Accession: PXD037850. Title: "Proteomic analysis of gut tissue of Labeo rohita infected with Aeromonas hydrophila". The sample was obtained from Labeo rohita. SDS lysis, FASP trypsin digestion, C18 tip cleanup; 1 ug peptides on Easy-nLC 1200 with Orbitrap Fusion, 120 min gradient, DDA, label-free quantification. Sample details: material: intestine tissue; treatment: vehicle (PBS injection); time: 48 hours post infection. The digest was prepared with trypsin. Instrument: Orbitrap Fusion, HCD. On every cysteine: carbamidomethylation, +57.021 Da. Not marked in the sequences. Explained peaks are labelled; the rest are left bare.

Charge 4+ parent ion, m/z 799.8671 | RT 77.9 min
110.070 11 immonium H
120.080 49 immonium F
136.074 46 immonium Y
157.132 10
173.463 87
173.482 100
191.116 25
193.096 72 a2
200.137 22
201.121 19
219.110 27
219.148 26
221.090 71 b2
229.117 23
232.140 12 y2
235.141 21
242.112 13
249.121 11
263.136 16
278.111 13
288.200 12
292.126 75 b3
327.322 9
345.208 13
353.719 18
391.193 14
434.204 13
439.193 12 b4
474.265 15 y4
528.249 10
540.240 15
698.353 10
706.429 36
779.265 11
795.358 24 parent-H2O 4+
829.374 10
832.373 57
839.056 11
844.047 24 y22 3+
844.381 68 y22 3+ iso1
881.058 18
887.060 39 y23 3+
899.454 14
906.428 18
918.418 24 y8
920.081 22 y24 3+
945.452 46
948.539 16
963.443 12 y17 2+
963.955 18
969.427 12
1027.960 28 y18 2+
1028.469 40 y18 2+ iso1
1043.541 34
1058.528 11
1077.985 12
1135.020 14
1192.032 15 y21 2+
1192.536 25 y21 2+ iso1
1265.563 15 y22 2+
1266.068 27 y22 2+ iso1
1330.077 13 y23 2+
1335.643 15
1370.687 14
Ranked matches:
* GYAFVEFDNVEDAKEALENHNNTDIEGR | highly likely
Modified residues: none | Monoisotopic mass: 3195.4381 Da | Share of listed intensity explained: 45% | Bonds covered: 11 of 27 | Neutral mass: 3195.439 Da | Order not fixed by the main ion series: G1-Y2, D8-V10, D12-H20, N21-D24, I25-E26, G27-R28